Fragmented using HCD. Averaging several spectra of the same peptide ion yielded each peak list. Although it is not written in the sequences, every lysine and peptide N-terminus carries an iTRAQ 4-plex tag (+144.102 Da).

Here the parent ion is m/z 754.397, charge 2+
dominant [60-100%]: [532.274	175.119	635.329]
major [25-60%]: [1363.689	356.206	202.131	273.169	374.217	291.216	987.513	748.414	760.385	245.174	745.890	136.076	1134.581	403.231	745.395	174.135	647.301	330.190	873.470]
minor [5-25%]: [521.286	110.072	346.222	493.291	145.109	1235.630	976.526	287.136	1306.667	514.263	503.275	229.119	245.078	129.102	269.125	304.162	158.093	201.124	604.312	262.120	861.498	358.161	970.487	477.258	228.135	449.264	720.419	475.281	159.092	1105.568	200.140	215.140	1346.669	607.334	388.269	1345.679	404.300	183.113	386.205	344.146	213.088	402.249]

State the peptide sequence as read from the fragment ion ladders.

The precursor has m/z 754.397 and charge 2+, which gives a neutral mass of 1506.779 Da.

y series, reading in from the C-terminus, initial value water plus a proton (19.018):
y1 175.119: +156.101 = R
y2 304.162: +129.043 = E
y3 403.231: +99.069 = V
y4 532.274: +129.043 = E
y5 647.301: +115.027 = D
y6 760.385: +113.084 = L/I
y7 873.470: +113.085 = L/I
y8 987.513: +114.043 = N
y9 1134.581: +147.068 = F
y10 1235.630: +101.049 = T
y11 1306.667: +71.037 = A
Between the last y ion and the whole peptide (MH+): 201.12 = G with the terminal +144.10

We read the b series from the N-terminus, starting from a proton (1.007):
b1 202.131: +201.124 = G with the terminal +144.10
b2 273.169: +71.038 = A
b3 374.217: +101.048 = T
b4 521.286: +147.069 = F
b5 635.329: +114.043 = N
b6 748.414: +113.085 = L/I
b7 861.498: +113.084 = L/I
b8 976.526: +115.028 = D
b9 1105.568: +129.042 = E
From the last b ion to the whole peptide (MH+ - H2O): 384.21 = an open gap

Calculated mass 1506.780 Da; matched peptide GATFNLLDEVER. Caveat: nothing in these steps tells L from I.

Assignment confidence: 0.99
Assigned peaks: 145.11 is whole tag | 158.09 is y1-17 | 174.14 is a1 | 175.12 is y1 | 200.14 is internal-NL-28 | 201.12 is internal-LD-28 | 202.13 is b1 | 228.14 is internal-NL | 229.12 is internal-LD | 245.08 is internal-DE | 245.17 is a2 | 262.12 is internal-FN | 273.17 is b2 | 287.14 is y2-17 | 304.16 is y2 | 344.15 is internal-DEV | 346.22 is a3 | 356.21 is b3-18 | 358.16 is internal-LDE | 374.22 is b3 | 386.21 is y3-17 | 403.23 is y3 | 493.29 is a4 | 503.28 is b4-18 | 514.26 is y4-18 | 521.29 is b4 | 532.27 is y4 | 607.33 is a5 | 635.33 is b5 | 647.30 is y5 | 720.42 is a6 | 745.40 is precursor-18(2+) | 745.89 is precursor-17(2+) | 748.41 is b6 | 760.39 is y6 | 861.50 is b7 | 873.47 is y7 | 970.49 is y8-17 | 976.53 is b8 | 987.51 is y8 | 1105.57 is b9 | 1134.58 is y9 | 1235.63 is y10 | 1306.67 is y11